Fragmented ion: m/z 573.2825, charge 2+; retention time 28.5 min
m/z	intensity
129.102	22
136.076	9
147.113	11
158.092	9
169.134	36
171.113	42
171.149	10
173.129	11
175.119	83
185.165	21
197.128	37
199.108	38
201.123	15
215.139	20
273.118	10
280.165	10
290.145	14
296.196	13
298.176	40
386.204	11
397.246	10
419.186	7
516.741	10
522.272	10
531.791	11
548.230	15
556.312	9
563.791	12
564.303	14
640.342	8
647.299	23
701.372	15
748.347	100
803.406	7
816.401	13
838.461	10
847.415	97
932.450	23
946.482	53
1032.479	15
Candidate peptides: {"ISEDHELFR": "99%"}
Modified residues: none | Monoisotopic mass: 1144.5513 Da | Matched intensity: 19% | Bonds covered: 5 of 8 | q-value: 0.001 | Measured neutral mass: 1144.550 Da
Fragment ions: 175.12 -> y1+, 201.12 -> b2+, 1032.48 -> y8+, 701.37 -> y5+, 816.40 -> y6+, 173.13 -> a2+, 516.74 -> y8++, 158.09 -> y1-NH3+
Another precursor seems to contribute: TPVVTVEEDR, 2+, precursor 572.79. Ions: 199.11 -> b2+, 290.15 -> y2+, 298.18 -> b3+, 397.25 -> b4+, 419.19 -> y3+, 548.23 -> y4+, 647.30 -> y5+, 748.35 -> y6+, 847.42 -> y7+, 946.48 -> y8+

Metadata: Sample conditions: organism: Metallosphaera javensis and Candidatus Micrarchaeota ARM-1; material: whole cells; treatment: co-culture with symbiont ARM-1. Digest: trypsin. MS instrument: Orbitrap Exploris 480 | fragmentation: HCD.